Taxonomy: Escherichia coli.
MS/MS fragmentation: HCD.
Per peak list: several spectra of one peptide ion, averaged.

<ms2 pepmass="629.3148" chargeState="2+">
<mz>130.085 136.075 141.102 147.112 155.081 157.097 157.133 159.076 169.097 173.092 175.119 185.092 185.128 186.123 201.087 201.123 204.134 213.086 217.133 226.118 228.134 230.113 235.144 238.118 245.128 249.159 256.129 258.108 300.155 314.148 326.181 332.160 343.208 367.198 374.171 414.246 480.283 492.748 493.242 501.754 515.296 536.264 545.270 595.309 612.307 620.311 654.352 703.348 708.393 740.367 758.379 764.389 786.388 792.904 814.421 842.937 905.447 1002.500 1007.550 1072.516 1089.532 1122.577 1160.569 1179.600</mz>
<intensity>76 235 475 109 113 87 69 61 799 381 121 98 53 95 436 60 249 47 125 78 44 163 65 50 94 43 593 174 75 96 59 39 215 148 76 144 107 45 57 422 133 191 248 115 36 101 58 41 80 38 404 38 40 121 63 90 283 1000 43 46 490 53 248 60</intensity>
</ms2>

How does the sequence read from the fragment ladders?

The precursor has m/z 629.3148 and charge 2+, which gives a neutral mass of 1256.615 Da.

y series | from C-terminus | start H2O + H+ (19.018):
y1 175.119: +156.101 = R
y3 343.208: +168.089 = perhaps A + P (order unknown)
y4 414.246: +71.038 = A
y5 515.296: +101.050 = T
y7 758.379: +243.083 = perhaps D + Q, or E + N, or G + W (order unknown)
y8 905.447: +147.068 = F
y9 1002.500: +97.053 = P
y10 1089.532: +87.032 = S
y11 1160.569: +71.037 = A
What is left from the last y ion to MH+: 97.05 = P

Starting from a proton (1.007), the b series reads from the N-terminus:
b2 169.097: +168.090 = perhaps A + P (order unknown)
b3 256.129: +87.032 = S

Putting the steps together: PASPF[gap 243.083]TA[gap 168.089]R. This is not a full sequence.

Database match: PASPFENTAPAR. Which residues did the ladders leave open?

- EN: calculated 243.086, observed 243.083
- PA: calculated 168.090, observed 168.089
The whole peptide comes to 1256.615 Da, against 1256.615 measured.

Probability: 99%
Peak assignments: 141.102 [a2], 155.081 [int TA-H2O], 157.097 [int SP-CO], 159.076 [int AS], 169.097 [b2], 173.092 [int TA], 175.119 [y1], 185.092 [int SP], 217.133 [int PF-CO], 228.134 [a3], 238.118 [b3-H2O], 245.128 [int PF], 256.129 [b3], 314.148 [int SPF-H2O], 326.181 [y3-NH3], 332.160 [int SPF], 343.208 [y3], 374.171 [int PFE], 414.246 [y4], 492.748 [y9-H2O++], 493.242 [y9-NH3++], 501.754 [y9++], 515.296 [y5], 536.264 [y10-H2O++], 545.270 [y10++], 612.307 [y6-NH3], 620.311 [p-H2O++], 740.367 [y7-H2O], 758.379 [y7], 905.447 [y8], 1002.500 [y9], 1089.532 [y10], 1160.569 [y11]